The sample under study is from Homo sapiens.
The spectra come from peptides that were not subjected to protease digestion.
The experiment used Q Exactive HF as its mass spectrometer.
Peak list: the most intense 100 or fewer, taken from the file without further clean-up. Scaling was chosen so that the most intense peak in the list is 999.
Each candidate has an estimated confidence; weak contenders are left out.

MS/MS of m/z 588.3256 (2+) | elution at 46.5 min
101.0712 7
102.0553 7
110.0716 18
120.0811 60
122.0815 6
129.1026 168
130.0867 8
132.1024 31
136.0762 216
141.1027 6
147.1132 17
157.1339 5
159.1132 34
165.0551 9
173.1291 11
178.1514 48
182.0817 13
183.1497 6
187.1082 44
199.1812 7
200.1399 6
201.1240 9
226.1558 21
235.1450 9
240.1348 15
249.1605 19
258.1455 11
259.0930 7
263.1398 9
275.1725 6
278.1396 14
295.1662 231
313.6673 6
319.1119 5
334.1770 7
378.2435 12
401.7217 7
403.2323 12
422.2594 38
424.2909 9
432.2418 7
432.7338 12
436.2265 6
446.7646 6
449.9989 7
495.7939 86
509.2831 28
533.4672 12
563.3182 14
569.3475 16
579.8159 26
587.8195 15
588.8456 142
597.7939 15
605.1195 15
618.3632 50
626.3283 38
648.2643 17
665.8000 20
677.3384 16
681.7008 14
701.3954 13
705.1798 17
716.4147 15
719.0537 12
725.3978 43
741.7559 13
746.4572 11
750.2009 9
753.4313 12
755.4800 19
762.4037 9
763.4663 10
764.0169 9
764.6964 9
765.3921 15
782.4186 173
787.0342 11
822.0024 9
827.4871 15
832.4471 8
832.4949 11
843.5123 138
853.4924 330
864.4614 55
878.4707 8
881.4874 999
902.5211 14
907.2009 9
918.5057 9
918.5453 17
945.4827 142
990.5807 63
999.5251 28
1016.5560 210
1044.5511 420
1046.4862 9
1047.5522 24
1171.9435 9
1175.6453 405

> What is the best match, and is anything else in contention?
KERPDVGVYI (0.99)

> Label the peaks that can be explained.
132.1024 [y1] | 295.1662 [y2] | 762.4037 [y7] | 918.5057 [y8] | 1047.5522 [y9] | 258.1455 [b2] | 626.3283 [b5] | 313.6673 [b5^2] | 725.3978 [b6] | 782.4186 [b7] | 881.4874 [b8] | 1044.5511 [b9] | 240.1348 [b2-H2O] | 765.3921 [b7-NH3] | 864.4614 [b8-NH3] | 432.2418 [b8-H2O^2] | 432.7338 [b8-NH3^2] | 853.4924 [a8] | 1016.5560 [a9] | 579.8159 [prec-NH3^2] | 1175.6453 [prec] | 235.1450 [int. VY-CO] | 263.1398 [int. VY] | 102.0553 [immonium E] | 136.0762 [immonium Y]

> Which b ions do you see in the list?
b2, b5, b6, b7, b8 and b9.

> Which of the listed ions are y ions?
y1, y2, y7, y8 and y9.

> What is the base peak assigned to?
The peak at m/z 881.4874 comes from b8, that is, the first 8 residues (KERPDVGV), charge 1+.